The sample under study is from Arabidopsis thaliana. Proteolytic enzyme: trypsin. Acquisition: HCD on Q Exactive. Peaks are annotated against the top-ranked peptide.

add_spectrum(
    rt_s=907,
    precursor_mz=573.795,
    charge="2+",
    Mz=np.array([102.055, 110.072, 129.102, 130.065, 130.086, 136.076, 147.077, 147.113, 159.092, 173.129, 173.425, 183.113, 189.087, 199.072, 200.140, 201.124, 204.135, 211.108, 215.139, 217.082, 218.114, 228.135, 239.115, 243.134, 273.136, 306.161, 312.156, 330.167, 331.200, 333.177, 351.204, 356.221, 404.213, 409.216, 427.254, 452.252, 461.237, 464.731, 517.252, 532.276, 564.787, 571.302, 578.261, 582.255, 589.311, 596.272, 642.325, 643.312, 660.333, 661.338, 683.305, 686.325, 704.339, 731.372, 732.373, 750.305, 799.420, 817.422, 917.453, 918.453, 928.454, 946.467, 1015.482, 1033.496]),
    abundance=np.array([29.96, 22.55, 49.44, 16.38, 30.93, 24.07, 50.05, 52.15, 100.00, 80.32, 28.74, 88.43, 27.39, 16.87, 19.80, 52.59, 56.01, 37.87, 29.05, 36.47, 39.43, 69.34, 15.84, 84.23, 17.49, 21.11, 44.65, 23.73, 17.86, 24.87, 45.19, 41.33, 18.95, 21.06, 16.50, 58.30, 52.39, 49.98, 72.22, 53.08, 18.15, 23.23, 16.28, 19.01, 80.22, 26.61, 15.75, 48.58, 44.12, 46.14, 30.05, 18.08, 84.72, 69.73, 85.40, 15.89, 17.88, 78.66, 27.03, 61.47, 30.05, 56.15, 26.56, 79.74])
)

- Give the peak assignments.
  m/z 147.113: y_1
m/z 204.135: y_2
m/z 351.204: y_3
m/z 452.252: y_4
m/z 589.311: y_5
m/z 704.339: y_6
m/z 817.422: y_7
m/z 409.216: y_7^2
m/z 946.467: y_8
m/z 1033.496: y_9
m/z 517.252: y_9^2
m/z 201.124: b_2
m/z 330.167: b_3
m/z 129.102: y_1-H2O
m/z 130.086: y_1-NH3
m/z 571.302: y_5-H2O
m/z 686.325: y_6-H2O
m/z 799.420: y_7-H2O
m/z 928.454: y_8-H2O
m/z 464.731: y_8-H2O^2
m/z 1015.482: y_9-H2O
m/z 183.113: b_2-H2O
m/z 312.156: b_3-H2O
m/z 173.129: a_2
m/z 564.787: precursor-H2O^2
m/z 189.087: int SE-CO
m/z 199.072: int SE-H2O
m/z 215.139: int EL-CO
m/z 217.082: int SE
m/z 239.115: int HT
m/z 243.134: int EL
m/z 102.055: immonium E
m/z 110.072: immonium H

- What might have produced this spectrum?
  LSELDHTFGK [0.99]

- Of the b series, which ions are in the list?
  b2 and b3.

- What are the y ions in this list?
  y1, y2, y3, y4, y5, y6, y7, y8 and y9.

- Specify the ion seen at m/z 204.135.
  At m/z 204.135 the ion is y_2, which denotes the last 2 residues (GK), charge 1+.